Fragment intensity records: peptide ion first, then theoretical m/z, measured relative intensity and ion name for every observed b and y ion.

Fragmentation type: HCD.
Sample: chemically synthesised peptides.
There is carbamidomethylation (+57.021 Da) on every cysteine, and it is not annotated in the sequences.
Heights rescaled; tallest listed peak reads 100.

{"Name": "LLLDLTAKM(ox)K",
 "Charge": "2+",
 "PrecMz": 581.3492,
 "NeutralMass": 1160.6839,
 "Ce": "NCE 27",
 "productMz": [147.1128, 227.1754, 294.1482, 340.2595, 354.2097, 411.7231, 422.2432, 455.2864, 468.2652, 493.2803, 508.2964, 524.8072, 568.3705, 594.3279, 669.4182, 707.4120, 740.4553, 822.4390, 868.5502, 935.5230, 1015.5856, 1048.6071],
 "ab": [7.0, 87.0, 9.0, 10.0, 4.0, 7.0, 7.0, 22.0, 100.0, 15.0, 4.0, 45.0, 4.0, 31.0, 3.0, 25.0, 3.0, 61.0, 1.0, 92.0, 5.0, 5.0],
 "ion": ["y1", "b2", "y2", "b3", "y6²⁺", "y7²⁺", "y3", "b4", "y8²⁺", "y4", "b9²⁺", "y9²⁺", "b5", "y5", "b6", "y6", "b7", "y7", "b8", "y8", "b9", "y9"]}

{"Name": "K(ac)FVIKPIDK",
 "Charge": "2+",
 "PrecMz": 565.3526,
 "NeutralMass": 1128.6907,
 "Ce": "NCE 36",
 "productMz": [147.1128, 262.1397, 318.1812, 375.2238, 406.7657, 417.2496, 472.2766, 480.2999, 530.3337, 600.3715, 713.4556, 755.4814, 812.5240, 868.5655, 959.5924, 983.5924],
 "ab": [12.0, 30.0, 43.0, 4.0, 2.0, 38.0, 100.0, 4.0, 4.0, 24.0, 17.0, 2.0, 27.0, 2.0, 11.0, 2.0],
 "ion": ["y1", "y2", "b2", "y3", "y7²⁺", "b3", "y4", "y8²⁺", "b4", "y5", "y6", "b6", "y7", "b7", "y8", "b8"]}

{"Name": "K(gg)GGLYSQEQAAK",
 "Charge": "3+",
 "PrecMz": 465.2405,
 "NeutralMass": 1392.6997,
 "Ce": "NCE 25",
 "productMz": [147.1128, 218.1499, 289.1870, 300.1666, 337.6770, 357.1881, 360.6874, 381.1931, 417.2456, 462.7247, 470.2722, 489.2380, 519.2667, 546.2882, 576.2882, 588.7858, 633.3355, 674.3468, 720.3675, 761.3788, 848.4261, 924.4421],
 "ab": [41.0, 12.0, 14.0, 4.0, 9.0, 14.0, 7.0, 12.0, 26.0, 12.0, 100.0, 5.0, 13.0, 89.0, 13.0, 6.0, 97.0, 55.0, 20.0, 62.0, 7.0, 5.0],
 "ion": ["y1", "y2", "y3", "b2", "y6²⁺", "b3", "b6²⁺", "y7²⁺", "y4", "y8²⁺", "b4", "b8²⁺", "y9²⁺", "y5", "y11²⁺", "b10²⁺", "b5", "y6", "b6", "y7", "b7", "y8"]}

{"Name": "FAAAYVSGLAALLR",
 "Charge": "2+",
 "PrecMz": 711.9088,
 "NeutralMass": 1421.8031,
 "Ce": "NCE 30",
 "productMz": [175.1190, 219.1128, 290.1499, 361.1870, 401.2871, 472.3242, 524.2504, 543.3613, 623.3188, 656.4454, 713.4669, 800.4988, 899.5673, 1062.6306, 1133.6677, 1204.7048],
 "ab": [5.0, 43.0, 56.0, 24.0, 4.0, 8.0, 11.0, 12.0, 4.0, 6.0, 32.0, 100.0, 66.0, 44.0, 21.0, 11.0],
 "ion": ["y1", "b2", "b3", "b4", "y3", "y4", "b5", "y5", "b6", "y6", "y7", "y8", "y9", "y10", "y11", "y12"]}

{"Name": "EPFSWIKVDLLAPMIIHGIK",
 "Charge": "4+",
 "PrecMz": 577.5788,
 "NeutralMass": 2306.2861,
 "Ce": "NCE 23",
 "productMz": [147.1128, 284.1843, 303.5177, 317.2183, 327.1968, 340.7263, 364.8914, 402.5862, 454.2773, 454.7729, 473.9513, 490.2915, 516.6496, 546.8336, 554.3442, 567.3613, 603.3755, 616.3707, 645.3814, 660.8890, 680.4454, 694.4042, 700.3846, 710.4232, 774.4707, 811.4858, 908.5386, 979.5757],
 "ab": [2.0, 2.0, 4.0, 3.0, 2.0, 2.0, 3.0, 5.0, 4.0, 100.0, 2.0, 48.0, 29.0, 32.0, 43.0, 8.0, 15.0, 31.0, 49.0, 24.0, 7.0, 28.0, 2.0, 9.0, 2.0, 5.0, 26.0, 5.0],
 "ion": ["y1", "y5²⁺", "y8³⁺", "y3", "y9³⁺", "y6²⁺", "y10³⁺", "y11³⁺", "y4", "y8²⁺", "y13³⁺", "y9²⁺", "y14³⁺", "y10²⁺", "y15³⁺", "y5", "y11²⁺", "y16³⁺", "y17³⁺", "y12²⁺", "y6", "y18³⁺", "b12²⁺", "y13²⁺", "y14²⁺", "y7", "y8", "y9"]}

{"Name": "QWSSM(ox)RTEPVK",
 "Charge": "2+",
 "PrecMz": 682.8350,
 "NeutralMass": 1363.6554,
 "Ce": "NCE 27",
 "productMz": [147.1128, 315.1452, 343.2340, 609.7822, 618.8057, 1022.4360, 1050.5248, 1218.5571],
 "ab": [57.1, 28.6, 100.0, 28.6, 28.6, 57.1, 71.4, 28.6],
 "ion": ["y1", "b2", "y3", "b10²⁺", "y10²⁺", "b8", "y9", "b10"]}

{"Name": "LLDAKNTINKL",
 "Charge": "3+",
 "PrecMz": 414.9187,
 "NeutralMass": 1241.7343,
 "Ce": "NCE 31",
 "productMz": [132.1019, 227.1754, 260.1969, 374.2398, 415.7584, 451.2769, 487.3239, 508.7904, 565.3324, 588.3715, 702.4145, 756.4250, 830.5094],
 "ab": [42.8, 30.0, 81.4, 61.4, 34.3, 38.6, 24.3, 100.0, 31.4, 48.6, 82.9, 31.4, 27.1],
 "ion": ["y1", "b2", "y2", "y3", "y7²⁺", "y8²⁺", "y4", "y9²⁺", "y10²⁺", "y5", "y6", "b7", "y7"]}

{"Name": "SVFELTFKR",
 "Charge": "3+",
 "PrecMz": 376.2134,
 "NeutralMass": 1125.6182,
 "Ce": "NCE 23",
 "productMz": [175.1190, 187.1077, 332.7107, 397.2320, 450.2823, 470.7662, 520.3004, 551.3300, 664.4141, 793.4567],
 "ab": [1.0, 10.0, 6.0, 6.0, 3.0, 100.0, 3.0, 9.0, 17.0, 3.0],
 "ion": ["y1", "b2", "y5²⁺", "y6²⁺", "y3", "y7²⁺", "y8²⁺", "y4", "y5", "y6"]}

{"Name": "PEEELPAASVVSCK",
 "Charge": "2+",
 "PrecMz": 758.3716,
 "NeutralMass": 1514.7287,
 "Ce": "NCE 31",
 "productMz": [147.1128, 227.1026, 307.1435, 356.1452, 394.1755, 459.7393, 485.1878, 493.2439, 592.3123, 598.2719, 679.3444, 695.3246, 750.3815, 821.4186, 837.3989, 918.4713, 1031.5554, 1160.5980, 1289.6406, 1418.6832],
 "ab": [2.0, 25.0, 4.0, 24.0, 12.0, 2.0, 39.0, 10.0, 3.0, 22.0, 7.0, 1.0, 5.0, 4.0, 2.0, 100.0, 11.0, 6.0, 9.0, 3.0],
 "ion": ["y1", "b2", "y2", "b3", "y3", "y9²⁺", "b4", "y4", "y5", "b5", "y6", "b6", "y7", "y8", "b8", "y9", "y10", "y11", "y12", "y13"]}

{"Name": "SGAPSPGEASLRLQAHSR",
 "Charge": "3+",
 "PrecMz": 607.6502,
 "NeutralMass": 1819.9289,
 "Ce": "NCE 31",
 "productMz": [145.0608, 175.1190, 216.0979, 262.1510, 313.1506, 400.1827, 534.3071, 569.8256, 598.3056, 634.3469, 662.8577, 711.3896, 711.8704, 754.9000, 803.4265, 838.9450, 867.4557],
 "ab": [15.0, 2.0, 8.0, 2.0, 1.0, 2.0, 2.0, 10.0, 2.0, 5.0, 17.0, 100.0, 64.0, 36.0, 75.0, 1.0, 2.0],
 "ion": ["b2", "y1", "b3", "y2", "b4", "b5", "y9²⁺", "y10²⁺", "y5", "y11²⁺", "y12²⁺", "y6", "b15²⁺", "y14²⁺", "y15²⁺", "y16²⁺", "y17²⁺"]}

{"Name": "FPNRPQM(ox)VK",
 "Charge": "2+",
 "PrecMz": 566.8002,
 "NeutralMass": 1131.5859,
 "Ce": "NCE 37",
 "productMz": [147.1128, 245.1284, 246.1812, 258.1399, 359.1714, 393.2166, 444.2133, 493.2660, 515.2725, 521.2752, 612.3253, 618.3279, 740.3839, 774.4291, 887.4193, 888.4720, 985.5248],
 "ab": [85.4, 14.6, 29.1, 3.6, 3.6, 10.9, 40.0, 100.0, 32.7, 3.6, 5.5, 18.2, 50.9, 3.6, 20.0, 32.7, 23.6],
 "ion": ["y1", "b2", "y2", "b4²⁺", "b3", "y3", "b7²⁺", "y8²⁺", "b4", "y4", "b5", "y5", "b6", "y6", "b7", "y7", "y8"]}

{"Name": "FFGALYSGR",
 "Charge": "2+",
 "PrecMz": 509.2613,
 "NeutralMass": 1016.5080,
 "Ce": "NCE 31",
 "productMz": [175.1190, 232.1404, 295.1441, 319.1725, 352.1656, 423.2027, 435.7271, 482.2358, 595.3198, 666.3569, 723.3784, 870.4468],
 "ab": [3.0, 2.0, 12.0, 6.0, 14.0, 3.0, 1.0, 21.0, 20.0, 9.0, 100.0, 14.0],
 "ion": ["y1", "y2", "b2", "y3", "b3", "b4", "y8²⁺", "y4", "y5", "y6", "y7", "y8"]}